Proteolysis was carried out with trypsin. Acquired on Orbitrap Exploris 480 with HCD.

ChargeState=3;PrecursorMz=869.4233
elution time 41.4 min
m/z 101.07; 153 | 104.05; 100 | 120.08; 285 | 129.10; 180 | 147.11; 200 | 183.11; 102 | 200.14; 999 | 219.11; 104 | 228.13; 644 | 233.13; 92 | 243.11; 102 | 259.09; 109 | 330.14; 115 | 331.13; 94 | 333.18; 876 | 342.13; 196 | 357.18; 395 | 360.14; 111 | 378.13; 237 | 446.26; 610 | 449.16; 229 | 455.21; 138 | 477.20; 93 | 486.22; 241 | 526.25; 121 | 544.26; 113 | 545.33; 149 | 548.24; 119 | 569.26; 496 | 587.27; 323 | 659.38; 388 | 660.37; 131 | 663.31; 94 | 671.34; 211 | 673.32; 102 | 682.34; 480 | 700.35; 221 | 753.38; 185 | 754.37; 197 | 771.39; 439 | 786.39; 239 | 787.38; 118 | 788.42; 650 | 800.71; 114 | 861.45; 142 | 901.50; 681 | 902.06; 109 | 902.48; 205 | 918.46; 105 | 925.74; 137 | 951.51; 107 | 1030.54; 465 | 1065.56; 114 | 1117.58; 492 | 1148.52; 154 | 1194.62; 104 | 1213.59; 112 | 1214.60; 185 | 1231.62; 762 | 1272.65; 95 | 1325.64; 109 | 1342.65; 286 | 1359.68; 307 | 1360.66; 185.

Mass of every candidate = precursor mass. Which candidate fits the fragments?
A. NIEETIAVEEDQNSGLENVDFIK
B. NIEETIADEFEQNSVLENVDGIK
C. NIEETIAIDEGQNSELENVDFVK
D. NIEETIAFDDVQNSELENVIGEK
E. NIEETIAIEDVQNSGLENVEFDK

Choice D (NIEETIAFDDVQNSELENVIGEK). How many b and y ions match? 8 for A, 7 for B, 7 for C, 20 for D and 7 for E.

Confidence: 99%
Peaks accounted for: {"147.11": "y1+", "333.18": "y3+", "446.26": "y4+", "545.33": "y5+", "659.38": "y6+", "788.42": "y7+", "901.50": "y8+", "1030.54": "y9+", "1117.58": "y10+", "1231.62": "y11+", "1359.68": "y12+", "787.38": "y14++", "228.13": "b2+", "357.18": "b3+", "486.22": "b4+", "587.27": "b5+", "700.35": "b6+", "771.39": "b7+", "918.46": "b8+", "1148.52": "b10+", "129.10": "y1-H2O+", "1213.59": "y11-H2O+", "1214.60": "y11-NH3+", "1342.65": "y12-NH3+", "671.34": "y12-H2O++", "569.26": "b5-H2O+", "682.34": "b6-H2O+", "753.38": "b7-H2O+", "754.37": "b7-NH3+", "200.14": "a2+", "219.11": "int(AF)", "243.11": "int(QN)", "259.09": "int(EE)", "342.13": "int(EET-H2O)", "360.14": "int(EET)", "378.13": "int(FDD)", "477.20": "int(FDDV)", "101.07": "imm(Q)", "120.08": "imm(F)"}